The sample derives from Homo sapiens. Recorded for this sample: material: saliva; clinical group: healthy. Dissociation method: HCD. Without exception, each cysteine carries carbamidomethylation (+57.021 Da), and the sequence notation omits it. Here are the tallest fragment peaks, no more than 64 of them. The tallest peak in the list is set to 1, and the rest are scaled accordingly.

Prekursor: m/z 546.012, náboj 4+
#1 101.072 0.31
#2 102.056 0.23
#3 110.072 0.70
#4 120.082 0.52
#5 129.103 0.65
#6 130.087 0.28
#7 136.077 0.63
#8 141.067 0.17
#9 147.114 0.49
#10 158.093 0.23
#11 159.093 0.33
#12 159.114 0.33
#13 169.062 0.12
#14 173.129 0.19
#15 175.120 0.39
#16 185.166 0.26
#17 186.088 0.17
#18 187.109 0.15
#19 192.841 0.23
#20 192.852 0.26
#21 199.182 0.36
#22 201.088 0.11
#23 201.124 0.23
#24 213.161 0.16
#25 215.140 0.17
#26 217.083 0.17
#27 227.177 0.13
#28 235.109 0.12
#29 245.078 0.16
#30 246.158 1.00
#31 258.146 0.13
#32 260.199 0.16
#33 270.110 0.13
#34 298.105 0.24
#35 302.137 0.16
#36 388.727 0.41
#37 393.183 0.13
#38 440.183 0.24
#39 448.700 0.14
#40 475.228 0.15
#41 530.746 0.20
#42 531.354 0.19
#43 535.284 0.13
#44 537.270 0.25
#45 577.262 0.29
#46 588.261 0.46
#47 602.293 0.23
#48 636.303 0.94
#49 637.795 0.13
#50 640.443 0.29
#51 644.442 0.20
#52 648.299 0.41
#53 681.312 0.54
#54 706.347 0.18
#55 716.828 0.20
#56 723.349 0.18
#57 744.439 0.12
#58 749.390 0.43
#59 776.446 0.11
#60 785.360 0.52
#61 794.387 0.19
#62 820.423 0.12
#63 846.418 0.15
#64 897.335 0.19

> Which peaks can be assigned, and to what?
175.120 y1; 246.158 y2; 577.262 y5; 648.299 y6; 785.360 y7; 393.183 y7²⁺; 530.746 y9²⁺; 588.261 y10²⁺; 637.795 y11²⁺; 681.312 y12²⁺; 716.828 y13²⁺; 636.303 b6; 749.390 b7; 820.423 b8; 846.418 b16²⁺; 158.093 y1-NH3; 448.700 y8-NH3²⁺; 794.387 b15-NH3²⁺; 159.114 SV-CO internal; 187.109 SV internal; 217.083 SE internal; 245.078 ED internal; 258.146 ASV internal; 302.137 SVD internal; 101.072 immonium Q; 102.056 immonium E; 110.072 immonium H; 120.082 immonium F; 136.077 immonium Y

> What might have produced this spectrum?
1) KTYGADLASVDFQHASEDAR, probability 99%

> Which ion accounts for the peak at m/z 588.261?
m/z 588.261 represents y10²⁺, namely the last 10 residues (DFQHASEDAR), charge 2+.

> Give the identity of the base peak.
The peak at m/z 246.158 belongs to y2, i.e. the last 2 residues (AR), charge 1+.